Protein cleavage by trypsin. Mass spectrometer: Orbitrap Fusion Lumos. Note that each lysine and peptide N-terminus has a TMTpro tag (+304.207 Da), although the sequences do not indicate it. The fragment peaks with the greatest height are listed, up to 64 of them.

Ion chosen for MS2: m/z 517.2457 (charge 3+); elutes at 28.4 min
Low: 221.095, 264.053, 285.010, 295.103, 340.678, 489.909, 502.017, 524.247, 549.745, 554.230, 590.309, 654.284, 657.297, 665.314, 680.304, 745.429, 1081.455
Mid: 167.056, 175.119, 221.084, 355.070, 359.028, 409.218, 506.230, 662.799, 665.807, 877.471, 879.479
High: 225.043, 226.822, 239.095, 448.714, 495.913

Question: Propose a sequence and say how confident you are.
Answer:
* M[Oxidation]SDSERDSFR (confidence 99%)

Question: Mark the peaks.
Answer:
495.913,precursor-CH4SO+++
448.714,y(7)++
409.218,y(3)
506.230,y(8)++
175.119,y(1)
549.745,y(9)++
590.309,b(3)-CH4SO
1081.455,y(9)-NH3
340.678,y(5)++
524.247,y(4)

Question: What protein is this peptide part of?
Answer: ABC-type antimicrobial peptide transporter, ATPase component (Bd1111, Q6MNW9), residues 75 to 84.

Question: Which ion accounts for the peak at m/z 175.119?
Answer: The peak at m/z 175.119 is y(1): the last residue (R), charge 1+.